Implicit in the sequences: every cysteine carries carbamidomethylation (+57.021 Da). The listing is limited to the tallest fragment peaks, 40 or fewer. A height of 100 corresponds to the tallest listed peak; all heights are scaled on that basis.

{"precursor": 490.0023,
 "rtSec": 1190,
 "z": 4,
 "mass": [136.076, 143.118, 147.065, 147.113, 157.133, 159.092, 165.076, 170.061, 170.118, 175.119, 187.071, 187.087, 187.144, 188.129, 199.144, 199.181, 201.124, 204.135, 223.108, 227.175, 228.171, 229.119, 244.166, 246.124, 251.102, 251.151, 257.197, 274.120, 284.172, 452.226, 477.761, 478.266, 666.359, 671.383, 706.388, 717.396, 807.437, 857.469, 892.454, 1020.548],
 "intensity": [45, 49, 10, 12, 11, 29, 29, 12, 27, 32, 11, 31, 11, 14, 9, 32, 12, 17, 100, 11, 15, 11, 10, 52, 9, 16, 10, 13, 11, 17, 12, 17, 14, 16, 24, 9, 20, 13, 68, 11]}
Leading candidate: SWSYGEVKKPETINYR
Match confidence: fairly high
Modifications: none | Matched intensity: 33% | Source protein: DNA-directed RNA polymerase subunit beta' (rpoC, A0A0K2G9J9) | Precursor neutral mass: 1955.980 Da | Residues the ladder does not order: S1-W2, S3-Y4, G5-K8, P10-E11, T12-I13, N14-Y15
Annotation: y1 +R = 175.119, y3 +NY = 452.226, y5 +TI = 666.359, y7 +PE = 892.454, y8 +K = 1020.548, y12++ = 717.396, b2 +SW = 274.120, a2 = 246.124, imm Y = 136.076, imm W = 159.092

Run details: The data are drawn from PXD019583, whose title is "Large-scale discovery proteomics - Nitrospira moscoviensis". The sample was prepared from Nitrospira moscoviensis. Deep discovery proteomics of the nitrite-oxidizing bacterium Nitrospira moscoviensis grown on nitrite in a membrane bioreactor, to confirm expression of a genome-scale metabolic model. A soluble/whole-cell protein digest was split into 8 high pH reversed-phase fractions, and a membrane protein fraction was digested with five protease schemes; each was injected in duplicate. Experimental condition: strain: M-1; genome: NZ_CP011801.1; material: cells; medium: NOB mineral salts medium with nitrite; setting: membrane bioreactor, steady state; extract: membrane protein fraction (DDM solubilised). Proteins were cut into peptides with trypsin. The instrument in this experiment was Q Exactive.